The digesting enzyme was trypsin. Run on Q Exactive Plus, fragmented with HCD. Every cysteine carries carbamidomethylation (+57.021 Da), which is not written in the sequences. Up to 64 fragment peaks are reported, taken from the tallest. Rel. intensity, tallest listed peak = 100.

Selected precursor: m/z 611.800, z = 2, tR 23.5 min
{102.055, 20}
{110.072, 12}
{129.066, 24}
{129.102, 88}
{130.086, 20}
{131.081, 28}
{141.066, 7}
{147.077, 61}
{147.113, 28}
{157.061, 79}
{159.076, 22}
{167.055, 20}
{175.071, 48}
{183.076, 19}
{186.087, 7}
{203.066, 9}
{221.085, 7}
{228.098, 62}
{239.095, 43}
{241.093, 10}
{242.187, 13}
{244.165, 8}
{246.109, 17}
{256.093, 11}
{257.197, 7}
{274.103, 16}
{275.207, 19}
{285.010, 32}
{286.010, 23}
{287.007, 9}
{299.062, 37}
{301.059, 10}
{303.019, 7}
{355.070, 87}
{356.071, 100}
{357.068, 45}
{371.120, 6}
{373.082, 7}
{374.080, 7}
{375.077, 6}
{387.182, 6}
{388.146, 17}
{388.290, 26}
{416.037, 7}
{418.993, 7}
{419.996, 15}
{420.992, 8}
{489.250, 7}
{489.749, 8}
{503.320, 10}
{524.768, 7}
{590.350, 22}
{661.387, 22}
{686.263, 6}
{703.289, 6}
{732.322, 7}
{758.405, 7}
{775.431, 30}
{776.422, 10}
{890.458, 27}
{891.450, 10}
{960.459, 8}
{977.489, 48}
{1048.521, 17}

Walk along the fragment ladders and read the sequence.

With m/z 611.800 and charge 2+, the precursor has a neutral mass of 1221.585 Da.

y fragments, read from the C-terminus, starting with one water and one proton (19.018):
y1 147.113: +128.095 = K
y2 275.207: +128.094 = K
y3 388.290: +113.083 = L/I
y4 503.320: +115.030 = D
y5 590.350: +87.030 = S
y6 661.387: +71.037 = A
y7 775.431: +114.044 = N
y8 890.458: +115.027 = D
y9 977.489: +87.031 = S
y10 1048.521: +71.032 = A
Delta (MH+ - last y): 174.07 = a gap consistent with S + S

b series from the N-terminal end, starting value H+ (1.007):
b2 175.071: +174.064 = a gap consistent with S + S
b3 246.109: +71.038 = A

Combined: [gap 174.064]ASDNASDLKK. These steps give only the mass of each gap. Any L could be I.

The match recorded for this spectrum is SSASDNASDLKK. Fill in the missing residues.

174.064 = SS (calculated 174.064)
Whole peptide: calculated 1221.584 Da, measured 1221.585.

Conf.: secure
Peak assignments: 129.102 -> y1-H2O, 130.086 -> y1-NH3, 147.077 -> a2, 147.113 -> y1, 157.061 -> b2-H2O, 175.071 -> b2, 228.098 -> b3-H2O, 246.109 -> b3, 256.093 -> int(ASD-H2O), 257.197 -> y2-H2O, 274.103 -> int(ASD), 275.207 -> y2, 388.146 -> int(ASDN), 388.290 -> y3, 489.250 -> y9 2+, 489.749 -> y9 2+ isotope, 503.320 -> y4, 524.768 -> y10 2+, 590.350 -> y5, 661.387 -> y6, 758.405 -> y7-NH3, 775.431 -> y7, 890.458 -> y8, 960.459 -> y9-NH3, 977.489 -> y9, 1048.521 -> y10